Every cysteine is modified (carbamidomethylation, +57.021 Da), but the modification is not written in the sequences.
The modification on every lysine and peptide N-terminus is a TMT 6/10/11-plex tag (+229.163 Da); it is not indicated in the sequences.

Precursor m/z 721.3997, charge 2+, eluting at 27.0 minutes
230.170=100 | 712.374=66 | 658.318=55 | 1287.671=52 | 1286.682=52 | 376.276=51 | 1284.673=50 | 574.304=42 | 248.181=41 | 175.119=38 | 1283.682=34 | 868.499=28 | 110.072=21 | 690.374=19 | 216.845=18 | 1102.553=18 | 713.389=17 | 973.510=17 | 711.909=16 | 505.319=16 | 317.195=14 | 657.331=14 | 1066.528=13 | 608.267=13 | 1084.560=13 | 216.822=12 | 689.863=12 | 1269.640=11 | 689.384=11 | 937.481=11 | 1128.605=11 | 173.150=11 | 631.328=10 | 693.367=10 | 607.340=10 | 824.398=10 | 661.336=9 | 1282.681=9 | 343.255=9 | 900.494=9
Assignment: GATDSYIEK
Probability: 99%
Alternative assignments: none
Monoisotopic mass: 1440.7866 Da; Intensity explained: 29%; Backbone bonds with an ion: 5 of 8; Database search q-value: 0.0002; Precursor neutral mass: 1440.785 Da; Residues whose order the peaks leave open: G1-D4
Fragment matches:
- tag ion, 230.170
- y1, 376.276
- y2, 505.319
- b4, 574.304
- b5, 661.336
- b6, 824.398
- y5, 868.499
- b7, 937.481
- b8, 1066.528

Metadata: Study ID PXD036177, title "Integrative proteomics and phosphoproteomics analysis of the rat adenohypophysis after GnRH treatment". Source species: Rattus norvegicus. Sample details: material: adenohypophysis; multiplexed conditions: negative control and GnRH (gonadorelin) treated. Enzymatic digestion was performed using trypsin. Instrument = Q Exactive HF; fragmentation = HCD.